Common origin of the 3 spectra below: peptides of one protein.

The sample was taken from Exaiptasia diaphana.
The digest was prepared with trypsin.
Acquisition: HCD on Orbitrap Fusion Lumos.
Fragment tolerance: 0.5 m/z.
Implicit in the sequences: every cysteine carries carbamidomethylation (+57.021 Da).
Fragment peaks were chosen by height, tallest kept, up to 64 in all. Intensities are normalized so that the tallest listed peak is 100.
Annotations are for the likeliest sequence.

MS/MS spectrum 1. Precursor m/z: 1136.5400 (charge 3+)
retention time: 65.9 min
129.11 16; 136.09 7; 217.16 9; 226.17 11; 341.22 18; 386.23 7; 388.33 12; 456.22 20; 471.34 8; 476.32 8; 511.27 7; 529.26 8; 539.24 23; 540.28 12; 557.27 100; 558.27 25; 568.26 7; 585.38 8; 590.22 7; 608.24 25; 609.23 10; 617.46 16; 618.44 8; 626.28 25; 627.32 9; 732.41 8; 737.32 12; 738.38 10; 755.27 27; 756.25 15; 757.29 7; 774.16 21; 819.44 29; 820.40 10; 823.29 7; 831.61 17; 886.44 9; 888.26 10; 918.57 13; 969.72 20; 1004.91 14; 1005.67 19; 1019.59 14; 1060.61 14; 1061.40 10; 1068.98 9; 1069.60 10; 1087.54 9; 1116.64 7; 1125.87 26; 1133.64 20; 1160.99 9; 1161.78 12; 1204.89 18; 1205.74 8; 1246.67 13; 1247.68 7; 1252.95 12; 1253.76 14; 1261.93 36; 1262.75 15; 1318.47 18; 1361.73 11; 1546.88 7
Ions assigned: 388.33 (y3 +KLK) | 617.46 (y5 +ND) | 732.41 (y6 +D) | 819.44 (y7 +S) | 918.57 (y8 +V) | 1019.59 (y9 +T) | 1133.64 (y10 +N) | 1246.67 (y11 +I) | 1361.73 (y12 +D) | 1546.88 (y14 +GK) | 774.16 (y14(2+)) | 831.61 (y15(2+) +D) | 888.26 (y16(2+) +I) | 969.72 (y17(2+) +Y) | 1004.91 (y18(2+) +A) | 1068.98 (y19(2+) +Q) | 1125.87 (y20(2+) +L) | 1160.99 (y21(2+) +A) | 1204.89 (y22(2+) +S) | 1261.93 (y23(2+) +N) | 1318.47 (y24(2+) +I) | 226.17 (b2 +(-17.03)-QN) | 341.22 (b3 +D) | 456.22 (b4 +D) | 557.27 (b5 +T) | 886.44 (b8 +SEI) | 1087.54 (b10 +NS) | 129.11 (y1-18) | 539.24 (b5-18) | 626.28 (b6-18) | 755.27 (b7-18) | 529.26 (a5) | 136.09 (immonium Y) | 558.27 (b5 M+1) | 618.44 (y5 M+1) | 627.32 (b6-18 M+1) | 756.25 (b7-18 M+1) | 820.40 (y7 M+1) | 1247.68 (y11 M+1)
Likeliest peptide: (-17.03)-QNDDTSEINSALQAYIDGKDINTVSDNDKLK - 0.99

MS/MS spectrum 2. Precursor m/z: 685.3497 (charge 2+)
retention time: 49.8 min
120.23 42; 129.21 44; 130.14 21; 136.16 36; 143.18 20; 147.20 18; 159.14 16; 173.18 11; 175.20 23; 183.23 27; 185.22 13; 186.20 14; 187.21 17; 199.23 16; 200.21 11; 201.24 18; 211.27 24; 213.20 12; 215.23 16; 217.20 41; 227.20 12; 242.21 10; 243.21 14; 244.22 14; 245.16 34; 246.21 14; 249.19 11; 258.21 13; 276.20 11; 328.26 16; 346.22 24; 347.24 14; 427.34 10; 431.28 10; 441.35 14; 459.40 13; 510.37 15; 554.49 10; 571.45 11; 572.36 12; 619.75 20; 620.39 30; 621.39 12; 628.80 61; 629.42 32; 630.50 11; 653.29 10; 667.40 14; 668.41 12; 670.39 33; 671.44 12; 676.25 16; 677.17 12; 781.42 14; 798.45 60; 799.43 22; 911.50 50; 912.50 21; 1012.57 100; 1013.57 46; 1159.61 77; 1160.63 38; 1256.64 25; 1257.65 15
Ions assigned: 175.20 (y1 +R) | 246.21 (y2 +A) | 347.24 (y3 +T) | 510.37 (y4 +Y) | 670.39 (y5 +C) | 798.45 (y6 +Q) | 911.50 (y7 +L) | 1012.57 (y8 +T) | 1159.61 (y9 +F) | 1256.64 (y10 +P) | 628.80 (y10(2+)) | 211.27 (b2 +IP) | 459.40 (b4 +FT) | 572.36 (b5 +L) | 781.42 (y6-17) | 441.35 (b4-18) | 554.49 (b5-18) | 183.23 (a2) | 431.28 (a4) | 120.23 (immonium F) | 136.16 (immonium Y) | 671.44 (y5 M+1) | 799.43 (y6 M+1) | 912.50 (y7 M+1) | 1013.57 (y8 M+1) | 1160.63 (y9 M+1) | 1257.65 (y10 M+1)
Likeliest peptide: IPFTLQCYTAR - 0.99

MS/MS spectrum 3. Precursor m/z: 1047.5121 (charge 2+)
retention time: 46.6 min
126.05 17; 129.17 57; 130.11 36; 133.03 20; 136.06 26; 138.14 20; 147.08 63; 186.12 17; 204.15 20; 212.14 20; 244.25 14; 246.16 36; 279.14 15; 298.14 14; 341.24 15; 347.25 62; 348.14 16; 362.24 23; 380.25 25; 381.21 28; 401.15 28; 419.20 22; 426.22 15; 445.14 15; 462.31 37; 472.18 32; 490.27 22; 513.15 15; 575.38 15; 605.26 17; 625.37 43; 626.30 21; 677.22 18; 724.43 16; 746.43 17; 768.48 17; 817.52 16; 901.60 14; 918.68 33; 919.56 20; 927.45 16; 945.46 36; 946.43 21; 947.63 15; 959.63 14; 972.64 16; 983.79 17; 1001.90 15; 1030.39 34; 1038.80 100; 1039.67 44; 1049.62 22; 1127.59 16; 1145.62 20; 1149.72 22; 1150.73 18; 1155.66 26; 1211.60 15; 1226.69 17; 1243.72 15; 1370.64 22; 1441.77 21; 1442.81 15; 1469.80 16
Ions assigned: 147.08 (y1 +K) | 246.16 (y2 +V) | 347.25 (y3 +T) | 462.31 (y4 +D) | 625.37 (y5 +Y) | 724.43 (y6 +V) | 1149.72 (y10) | 746.43 (y13(2+) +GER) | 918.68 (y16(2+) +CAL) | 419.20 (b3 +EEC) | 490.27 (b4 +A) | 945.46 (b8) | 1155.66 (b10 +PL) | 1370.64 (b12 +SQ) | 1469.80 (b13 +V) | 129.17 (y1-18) | 401.15 (b3-18) | 472.18 (b4-18) | 927.45 (b8-18) | 1127.59 (a10) | 1441.77 (a13) | 575.38 (y10(2+) or a5) | 1038.80 (precursor-18(2+)) | 136.06 (immonium Y) | 626.30 (y5 M+1) | 946.43 (b8 M+1) | 1150.73 (y10 M+1)
Likeliest peptide: EECALGERPLSQVYDTVK - 0.99

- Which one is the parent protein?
  Uncharacterized protein (A0A913XD70).

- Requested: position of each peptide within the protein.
  QNDDTSEINSALQAYIDGKDINTVSDNDKLK (430-460), IPFTLQCYTAR (475-485), EECALGERPLSQVYDTVK (494-511).

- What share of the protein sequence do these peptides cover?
  covered=60; length=660 residues; coverage=9%